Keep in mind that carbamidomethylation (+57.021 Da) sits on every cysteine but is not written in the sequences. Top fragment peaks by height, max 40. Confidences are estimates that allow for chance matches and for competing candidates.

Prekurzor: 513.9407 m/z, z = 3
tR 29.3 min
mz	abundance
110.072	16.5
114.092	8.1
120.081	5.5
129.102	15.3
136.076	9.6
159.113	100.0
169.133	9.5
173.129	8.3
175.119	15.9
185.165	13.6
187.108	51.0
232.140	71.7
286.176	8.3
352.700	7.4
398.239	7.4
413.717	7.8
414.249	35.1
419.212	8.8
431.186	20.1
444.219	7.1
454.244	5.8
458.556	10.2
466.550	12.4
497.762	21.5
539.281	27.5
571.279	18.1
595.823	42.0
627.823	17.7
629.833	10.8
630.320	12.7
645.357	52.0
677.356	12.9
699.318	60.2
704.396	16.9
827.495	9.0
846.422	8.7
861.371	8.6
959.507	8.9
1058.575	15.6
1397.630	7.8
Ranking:
* SVVLM[Oxidation]SHLGRPDGR (0.99)
Modifications: oxidation on M5
Theoretical neutral mass: 1538.7987 Da
Explained intensity: 58%
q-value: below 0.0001
Organism: Dreissena polymorpha
Order not shown by the fragments: S1-V2, H7-R10, P11-D12
Peak annotations: 175.12 = y1, 232.14 = y2, 444.22 = y4, 454.24 = y8++, 497.76 = y9++, 571.28 = y10++, 627.82 = y11++, 677.36 = y12++, 187.11 = b2, 286.18 = b3, 539.28 = y10-CH4SO++, 595.82 = y11-CH4SO++, 645.36 = y12-CH4SO++, 159.11 = a2, 110.07 = imm(H)

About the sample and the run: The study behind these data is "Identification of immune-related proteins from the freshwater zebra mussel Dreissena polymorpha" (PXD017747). Origin (species): Dreissena polymorpha. The protease here was trypsin. Analysis was carried out on Q Exactive HF.